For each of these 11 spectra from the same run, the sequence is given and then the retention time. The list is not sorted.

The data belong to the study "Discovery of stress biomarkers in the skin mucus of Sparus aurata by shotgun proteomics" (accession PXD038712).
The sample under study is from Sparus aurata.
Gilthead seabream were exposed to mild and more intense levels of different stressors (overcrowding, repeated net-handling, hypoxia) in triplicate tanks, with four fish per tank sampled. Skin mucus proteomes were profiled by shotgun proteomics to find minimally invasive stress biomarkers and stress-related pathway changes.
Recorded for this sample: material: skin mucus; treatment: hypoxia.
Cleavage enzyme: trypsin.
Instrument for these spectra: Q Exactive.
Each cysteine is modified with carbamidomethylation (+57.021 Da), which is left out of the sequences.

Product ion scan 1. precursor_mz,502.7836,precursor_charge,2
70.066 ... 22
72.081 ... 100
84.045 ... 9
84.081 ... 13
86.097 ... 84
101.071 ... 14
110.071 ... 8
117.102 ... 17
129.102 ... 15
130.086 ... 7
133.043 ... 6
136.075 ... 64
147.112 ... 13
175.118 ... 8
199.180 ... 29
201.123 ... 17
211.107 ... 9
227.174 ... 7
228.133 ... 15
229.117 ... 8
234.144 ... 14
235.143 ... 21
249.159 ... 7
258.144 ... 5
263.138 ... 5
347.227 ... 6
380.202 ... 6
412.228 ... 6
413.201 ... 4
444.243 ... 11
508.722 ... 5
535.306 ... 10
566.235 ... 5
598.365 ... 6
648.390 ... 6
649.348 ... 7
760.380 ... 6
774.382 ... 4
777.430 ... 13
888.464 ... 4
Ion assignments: y1 +K 147.112, y2 +S 234.144, y3 +I 347.227, y5 +ST 535.306, y6 +I 648.390, y7 +E 777.430, b2 +VQ 228.133, y1-H2O 129.102, y1-NH3 130.086, y8-NH3 888.464, y8-H2O++ 444.243, b2-NH3 211.107, int IS 201.123, immonium V 72.081, immonium E-H2O 84.045, immonium K-NH3 84.081, immonium L/I 86.097, immonium Q 101.071
Proposed peptide: VQEISTISK
Estimated confidence: confident, 99%
Elution time: 28.0 minutes

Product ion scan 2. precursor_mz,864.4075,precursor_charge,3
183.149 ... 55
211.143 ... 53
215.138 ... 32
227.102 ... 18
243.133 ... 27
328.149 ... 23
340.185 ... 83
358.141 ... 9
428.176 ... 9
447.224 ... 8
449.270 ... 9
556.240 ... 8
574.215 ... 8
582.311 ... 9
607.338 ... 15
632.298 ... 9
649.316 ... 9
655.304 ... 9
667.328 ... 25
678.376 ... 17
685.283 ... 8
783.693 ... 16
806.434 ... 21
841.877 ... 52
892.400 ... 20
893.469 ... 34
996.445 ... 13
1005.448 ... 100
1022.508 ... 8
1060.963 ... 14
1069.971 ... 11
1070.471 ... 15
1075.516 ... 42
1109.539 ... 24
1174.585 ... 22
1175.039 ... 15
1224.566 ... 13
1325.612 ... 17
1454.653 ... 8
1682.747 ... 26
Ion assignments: y4 449.270, y6 +SA 607.338, y7 +A 678.376, y9 +GA 806.434, y10 +S 893.469, y11 +E 1022.508, y12 +S 1109.539, y13 +D 1224.566, y14 +T 1325.612, y15 +E 1454.653, y17 +PM 1682.747, y17++ 841.877, y18++ +T 892.400, y20++ +PE 1005.448, y21++ +E 1069.971, y23++ +PL 1175.039, y23+++ 783.693, b2 +LE 243.133, b3 +P 340.185, b5 +LE 582.311, y20-H2O++ 996.445, y21-H2O++ 1060.963, a2 215.138, int PL-CO 183.149, int PL 211.143, int EP 227.102, int PET 328.149, int PME 358.141, int PETPM 556.240, int PMETD 574.215, int PLEPET 667.328, int PETPME 685.283, y21++ M+1 1070.471
Proposed peptide: LEPLEPETPMETDSESGAASASSKK
Estimated confidence: confident, 99%
Elution time: 63.2 minutes

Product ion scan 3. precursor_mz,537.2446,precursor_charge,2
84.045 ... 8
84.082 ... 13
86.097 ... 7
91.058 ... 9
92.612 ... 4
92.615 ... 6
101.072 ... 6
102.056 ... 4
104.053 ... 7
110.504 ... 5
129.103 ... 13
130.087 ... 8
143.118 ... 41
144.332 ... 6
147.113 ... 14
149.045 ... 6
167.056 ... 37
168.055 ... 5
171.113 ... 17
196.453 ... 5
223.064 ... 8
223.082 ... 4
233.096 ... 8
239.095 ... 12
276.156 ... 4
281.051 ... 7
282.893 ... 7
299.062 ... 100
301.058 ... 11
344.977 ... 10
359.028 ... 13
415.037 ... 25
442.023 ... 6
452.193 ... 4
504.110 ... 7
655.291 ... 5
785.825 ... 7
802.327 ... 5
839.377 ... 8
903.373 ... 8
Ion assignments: y1 +K 147.113, y2 +E 276.156, y5 +DTY 655.291, y6 +M[+15.9949] 802.327, y7 +T 903.373, y7++ 452.193, b2 +AV 171.113, y1-H2O 129.103, y1-NH3 130.087, y7-CH4SO 839.377, a2 143.118, immonium E-H2O 84.045, immonium K-NH3 84.082, immonium E 102.056, immonium M 104.053
Proposed peptide: AVTM[+15.9949]DTYEK
Estimated confidence: confident, 99%
Elution time: 20.0 minutes

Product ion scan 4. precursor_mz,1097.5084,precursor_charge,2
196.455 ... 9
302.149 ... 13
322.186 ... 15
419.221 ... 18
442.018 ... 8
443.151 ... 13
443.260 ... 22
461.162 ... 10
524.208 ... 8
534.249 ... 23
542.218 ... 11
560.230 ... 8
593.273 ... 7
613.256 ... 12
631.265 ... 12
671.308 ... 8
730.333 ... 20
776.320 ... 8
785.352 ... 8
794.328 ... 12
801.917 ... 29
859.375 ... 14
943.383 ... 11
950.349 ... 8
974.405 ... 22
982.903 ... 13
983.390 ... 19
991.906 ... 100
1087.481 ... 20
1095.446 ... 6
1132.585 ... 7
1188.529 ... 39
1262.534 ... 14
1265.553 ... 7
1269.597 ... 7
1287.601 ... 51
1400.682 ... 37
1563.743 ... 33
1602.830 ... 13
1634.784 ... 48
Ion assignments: y5 593.273, y6 +H 730.333, y7 +E 859.375, y8 +D 974.405, y9 +I 1087.481, y10 +T 1188.529, y11 +V 1287.601, y12 +I 1400.682, y13 +Y 1563.743, y14 +A 1634.784, b6 461.162, b7 +V 560.230, b8 +A 631.265, b9 +Y 794.328, y11-H2O 1269.597, b6-H2O 443.151, b7-H2O 542.218, b8-H2O 613.256, b9-H2O 776.320
Proposed peptide: DGSSGGVAYIVTIDEHSTEEK
Estimated confidence: confident, 99%
Elution time: 89.3 minutes

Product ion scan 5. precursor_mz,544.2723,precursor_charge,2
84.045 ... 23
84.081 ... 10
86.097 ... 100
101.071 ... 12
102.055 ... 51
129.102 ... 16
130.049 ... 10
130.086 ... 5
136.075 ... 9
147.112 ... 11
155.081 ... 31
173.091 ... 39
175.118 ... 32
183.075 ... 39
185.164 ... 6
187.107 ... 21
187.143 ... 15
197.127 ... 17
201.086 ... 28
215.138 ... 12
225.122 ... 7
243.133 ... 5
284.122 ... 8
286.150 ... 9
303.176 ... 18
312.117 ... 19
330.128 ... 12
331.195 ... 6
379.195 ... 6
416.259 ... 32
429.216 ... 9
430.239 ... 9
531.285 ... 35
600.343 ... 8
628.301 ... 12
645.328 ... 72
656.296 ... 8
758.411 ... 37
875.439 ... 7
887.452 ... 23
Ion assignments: y1 +R 175.118, y2 +Q 303.176, y3 +L 416.259, y4 +D 531.285, y5 +N 645.328, y6 +L 758.411, y7 +E 887.452, b2 +EA 201.086, b3 +E 330.128, y2-NH3 286.150, y5-NH3 628.301, b2-H2O 183.075, b3-H2O 312.117, a1 102.055, a2 173.091, int EL-CO 215.138, int EL-H2O 225.122, int EL 243.133, immonium E-H2O 84.045, immonium L/I 86.097, immonium Q 101.071
Proposed peptide: EAELNDLQR
Estimated confidence: confident, 99%
Elution time: 36.0 minutes

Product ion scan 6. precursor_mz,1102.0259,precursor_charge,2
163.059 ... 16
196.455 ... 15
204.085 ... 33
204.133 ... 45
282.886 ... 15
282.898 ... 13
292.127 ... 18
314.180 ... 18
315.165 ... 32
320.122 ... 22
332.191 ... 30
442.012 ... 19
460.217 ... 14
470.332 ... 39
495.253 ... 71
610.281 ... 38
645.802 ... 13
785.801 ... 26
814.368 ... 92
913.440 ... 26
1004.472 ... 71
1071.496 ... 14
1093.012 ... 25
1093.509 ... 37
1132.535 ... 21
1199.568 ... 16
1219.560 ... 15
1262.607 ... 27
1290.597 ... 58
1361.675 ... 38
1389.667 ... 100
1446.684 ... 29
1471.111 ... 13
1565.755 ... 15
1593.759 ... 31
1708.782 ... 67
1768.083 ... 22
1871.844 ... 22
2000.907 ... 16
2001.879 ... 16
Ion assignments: y2 +GK 204.133, y3 +Q 332.191, y4 +Y 495.253, y5 +D 610.281, y7 +GF 814.368, y8 +V 913.440, y10 +SA 1071.496, y11 +Q 1199.568, b9 1004.472, b10 +Q 1132.535, b11 +S 1219.560, b12 +A 1290.597, b12++ 645.802, b13 +V 1389.667, b14 +G 1446.684, b15 +F 1593.759, b16 +D 1708.782, b17 +Y 1871.844, y3-H2O 314.180, y3-NH3 315.165, a12 1262.607, a13 1361.675, a15 1565.755, prec-H2O++ 1093.012, prec-NH3++ 1093.509, int YQ 292.127, int GFD 320.122
Proposed peptide: YGVQADRVDQSAVGFDYQGK
Estimated confidence: confident, 99%
Elution time: 75.2 minutes

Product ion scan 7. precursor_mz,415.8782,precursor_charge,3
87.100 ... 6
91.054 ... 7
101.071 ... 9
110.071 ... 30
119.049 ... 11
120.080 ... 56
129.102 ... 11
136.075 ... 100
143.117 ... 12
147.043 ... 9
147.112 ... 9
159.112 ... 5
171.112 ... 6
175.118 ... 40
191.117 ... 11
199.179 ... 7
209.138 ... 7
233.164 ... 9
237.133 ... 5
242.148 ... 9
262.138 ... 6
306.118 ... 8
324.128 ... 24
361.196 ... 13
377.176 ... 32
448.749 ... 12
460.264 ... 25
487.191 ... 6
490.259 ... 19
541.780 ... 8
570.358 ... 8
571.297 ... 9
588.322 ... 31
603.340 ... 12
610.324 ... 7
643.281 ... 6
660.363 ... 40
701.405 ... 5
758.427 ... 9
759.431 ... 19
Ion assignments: y1 +R 175.118, y3 +SD 377.176, y4 +L 490.259, y5 +L 603.340, y6 +G 660.363, y7 +V 759.431, y8++ +H 448.749, y10++ +GE 541.780, b4 487.191, b6 +VG 643.281, int GL-CO 143.117, int GL 171.112, int HV-CO 209.138, int HV 237.133, int GEH-H2O 306.118, int GEH 324.128, immonium H 110.071, immonium Y 136.075
Proposed peptide: YGEHVGLLSDR
Estimated confidence: confident, 99%
Further peaks fit a co-eluting peptide: AGLQVWR (2+, m/z 415.24): b3 242.148, y2 361.196, y3 460.264, y4 588.322, y5 701.405, y6 758.427
Elution time: 60.6 minutes

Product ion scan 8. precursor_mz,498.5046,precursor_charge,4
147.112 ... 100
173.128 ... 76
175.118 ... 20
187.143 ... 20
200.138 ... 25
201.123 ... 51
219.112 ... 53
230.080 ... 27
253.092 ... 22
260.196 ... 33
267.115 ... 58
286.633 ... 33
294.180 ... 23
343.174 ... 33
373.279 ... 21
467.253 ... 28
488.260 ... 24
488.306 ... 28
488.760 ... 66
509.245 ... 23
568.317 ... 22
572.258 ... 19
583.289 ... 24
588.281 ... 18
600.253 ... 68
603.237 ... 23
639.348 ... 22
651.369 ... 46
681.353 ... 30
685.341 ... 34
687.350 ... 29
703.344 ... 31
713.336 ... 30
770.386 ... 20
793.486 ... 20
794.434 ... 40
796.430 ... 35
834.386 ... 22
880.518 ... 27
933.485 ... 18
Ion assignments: y1 +K 147.112, y5 568.317, y7 +DI 796.430, y8 +H 933.485, y10++ +TM 583.289, b3 +ADR 343.174, b5 +PC 600.253, b6 +I 713.336, a5 572.258, a6 685.341
Proposed peptide: ADRPCILTMHDIGLNHK
Estimated confidence: confident, 99%
Elution time: 92.2 minutes

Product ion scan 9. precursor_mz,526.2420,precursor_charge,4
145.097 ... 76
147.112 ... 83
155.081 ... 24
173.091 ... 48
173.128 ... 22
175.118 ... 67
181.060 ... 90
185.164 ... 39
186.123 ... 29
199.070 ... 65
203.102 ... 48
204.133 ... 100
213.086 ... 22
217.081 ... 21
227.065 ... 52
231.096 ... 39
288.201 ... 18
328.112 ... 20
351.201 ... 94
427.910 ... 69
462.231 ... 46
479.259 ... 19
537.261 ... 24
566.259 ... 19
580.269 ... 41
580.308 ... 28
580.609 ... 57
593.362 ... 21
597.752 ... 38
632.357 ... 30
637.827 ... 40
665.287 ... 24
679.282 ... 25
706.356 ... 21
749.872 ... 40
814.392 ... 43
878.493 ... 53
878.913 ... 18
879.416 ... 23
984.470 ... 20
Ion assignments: y1 +K 147.112, y2 +G 204.133, y3 +F 351.201, y4 +Q 479.259, y5 +T 580.308, y10++ 637.827, y11++ +H 706.356, y12++ +S 749.872, y13++ +E 814.392, y14++ +E 878.913, y2-H2O 186.123, y4-NH3 462.231, b2-H2O 227.065, b3-H2O 328.112, b10-H2O++ 597.752, b11-H2O++ 679.282, a2 217.081, int TE-CO 203.102, int TE-H2O 213.086, int TE 231.096, y14++ M+1 879.416
Proposed peptide: EDTEESHLRDYFTQFGK
Estimated confidence: confident, 99%
Elution time: 101.5 minutes

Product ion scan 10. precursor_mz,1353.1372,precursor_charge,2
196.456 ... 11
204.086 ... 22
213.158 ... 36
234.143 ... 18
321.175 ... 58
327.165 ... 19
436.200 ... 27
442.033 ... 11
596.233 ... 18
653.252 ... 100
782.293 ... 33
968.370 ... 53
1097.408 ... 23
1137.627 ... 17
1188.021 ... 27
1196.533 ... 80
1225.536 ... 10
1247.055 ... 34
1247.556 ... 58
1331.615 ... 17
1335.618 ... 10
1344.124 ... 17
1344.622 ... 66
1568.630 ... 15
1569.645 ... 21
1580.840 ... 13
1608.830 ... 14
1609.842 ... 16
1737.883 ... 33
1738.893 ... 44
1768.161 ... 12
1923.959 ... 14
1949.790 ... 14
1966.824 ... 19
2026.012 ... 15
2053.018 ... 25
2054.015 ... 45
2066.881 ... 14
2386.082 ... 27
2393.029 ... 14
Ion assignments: y2 +SK 234.143, y3 +S 321.175, y4 +D 436.200, y5 +C 596.233, y6 +G 653.252, y7 +E 782.293, y8 +W 968.370, y9 +E 1097.408, y13 1568.630, y16 +QNR 1966.824, y20++ 1196.533, y21++ +T 1247.055, b2 +VL 213.158, b10 1137.627, b14 1608.830, b15 +E 1737.883, b16 +W 1923.959, b17 +E 2053.018, y16-NH3 1949.790, y20-NH3++ 1188.021, a14 1580.840, prec-H2O++ 1344.124, prec-NH3++ 1344.622, int PTQ 327.165, y21++ M+1 1247.556, y13 M+1 1569.645, b14 M+1 1609.842, b15 M+1 1738.893, b17 M+1 2054.015
Proposed peptide: VLTPTQVQNRPTCIEWEGCDSSK
Estimated confidence: confident, 99%
Elution time: 77.5 minutes

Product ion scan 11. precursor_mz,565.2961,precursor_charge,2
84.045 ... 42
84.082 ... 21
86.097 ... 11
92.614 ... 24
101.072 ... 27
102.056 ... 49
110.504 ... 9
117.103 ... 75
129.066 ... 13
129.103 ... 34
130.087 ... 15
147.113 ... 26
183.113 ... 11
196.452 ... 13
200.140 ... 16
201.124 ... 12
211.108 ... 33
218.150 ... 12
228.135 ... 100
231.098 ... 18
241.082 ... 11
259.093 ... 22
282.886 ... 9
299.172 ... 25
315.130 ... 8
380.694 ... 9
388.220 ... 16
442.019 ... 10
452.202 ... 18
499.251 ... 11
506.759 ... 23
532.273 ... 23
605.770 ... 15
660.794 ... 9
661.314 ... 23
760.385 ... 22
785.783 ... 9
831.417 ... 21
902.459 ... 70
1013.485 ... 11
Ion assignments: y1 +K 147.113, y2 +A 218.150, y5 +ANE 532.273, y6 +E 661.314, y7 +V 760.385, y7++ 380.694, y8 +A 831.417, y9 +A 902.459, b2 +VQ 228.135, b3 +A 299.172, y1-H2O 129.103, y1-NH3 130.087, y2-NH3 201.124, y10-NH3 1013.485, y10-H2O++ 506.759, b2-NH3 211.108, a2 200.140, int EAN 315.130, immonium E-H2O 84.045, immonium K-NH3 84.082, immonium Q 101.072, immonium E 102.056
Proposed peptide: VQAAVEANEAK
Estimated confidence: confident, 99%
Elution time: 20.0 minutes